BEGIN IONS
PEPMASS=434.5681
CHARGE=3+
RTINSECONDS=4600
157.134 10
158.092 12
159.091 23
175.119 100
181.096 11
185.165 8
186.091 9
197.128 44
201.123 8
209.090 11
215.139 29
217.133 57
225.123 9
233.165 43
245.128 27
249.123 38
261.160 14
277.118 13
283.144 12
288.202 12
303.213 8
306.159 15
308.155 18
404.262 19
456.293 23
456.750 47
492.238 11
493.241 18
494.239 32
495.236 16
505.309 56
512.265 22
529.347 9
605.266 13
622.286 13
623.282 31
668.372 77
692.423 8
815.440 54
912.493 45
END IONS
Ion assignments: {"158.092": "y1-NH3", "175.119": "y1", "217.133": "int. PF-CO", "233.165": "a2", "245.128": "int. PF", "249.123": "int. FE-CO", "261.160": "b2", "277.118": "int. FE", "303.213": "y2", "404.262": "y3", "456.750": "y7 2+", "505.309": "y4", "512.265": "y8-H2O 2+", "668.372": "y5", "815.440": "y6", "912.493": "y7"}
Sequence: IFEPFYTTKR [99%]
Modified residues: none; Chemical formula: C63H92N14O16; Share of listed intensity explained: 62%; Bonds covered: 8 of 9; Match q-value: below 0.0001; From protein: histidine kinase (SPO2036, Q5LRT8); Residues: 575-584; Taxon: Ruegeria pomeroyi; Order taken from the database: I1-F2

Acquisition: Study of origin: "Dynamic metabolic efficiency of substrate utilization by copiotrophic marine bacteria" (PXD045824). Species listed for the study: Alteromonas macleodii and Ruegeria pomeroyi DSS-3. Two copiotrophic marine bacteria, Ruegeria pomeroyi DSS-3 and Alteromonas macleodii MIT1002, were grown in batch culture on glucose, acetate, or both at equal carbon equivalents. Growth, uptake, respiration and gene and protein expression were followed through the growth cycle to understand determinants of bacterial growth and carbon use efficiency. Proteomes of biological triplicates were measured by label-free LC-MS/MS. The sample: strain: DSS-3; material: cells; medium: glucose + acetate. For digestion, trypsin was used. MS used: Orbitrap Fusion.